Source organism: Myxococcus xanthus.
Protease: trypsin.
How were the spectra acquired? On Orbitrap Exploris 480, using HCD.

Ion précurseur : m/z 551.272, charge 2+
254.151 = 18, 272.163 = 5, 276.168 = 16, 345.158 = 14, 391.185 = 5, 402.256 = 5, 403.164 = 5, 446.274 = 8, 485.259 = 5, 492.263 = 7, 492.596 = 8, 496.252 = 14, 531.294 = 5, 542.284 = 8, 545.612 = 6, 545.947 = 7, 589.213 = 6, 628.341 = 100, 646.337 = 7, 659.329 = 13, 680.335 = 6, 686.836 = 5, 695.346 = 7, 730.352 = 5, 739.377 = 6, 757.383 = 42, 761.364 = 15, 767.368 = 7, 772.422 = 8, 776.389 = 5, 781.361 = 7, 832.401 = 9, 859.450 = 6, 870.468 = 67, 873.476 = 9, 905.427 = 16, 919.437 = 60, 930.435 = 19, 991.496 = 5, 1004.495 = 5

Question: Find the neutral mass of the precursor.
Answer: 1100.529 Da; that is (m/z − 1.00728) times 2.

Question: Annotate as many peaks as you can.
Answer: 628.34: y5, 757.38: y6, 870.47: y7, 345.16: b3, 739.38: y6-H2O, 403.16: int C(cam)LE

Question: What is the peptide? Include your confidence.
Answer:
1) AC(cam)LEPEQVR [secure]

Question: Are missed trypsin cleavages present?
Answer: None present.

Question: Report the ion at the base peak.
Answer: The peak at m/z 628.341 belongs to y5, i.e. the last 5 residues (PEQVR), charge 1+.

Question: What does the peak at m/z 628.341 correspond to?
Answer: Peak m/z 628.341 -> y5: the last 5 residues (PEQVR), charge 1+.

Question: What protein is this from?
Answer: AB hydrolase-1 domain-containing protein (Q84FE8), residues 212 to 220; the same sequence is also encoded elsewhere (other genes: 2).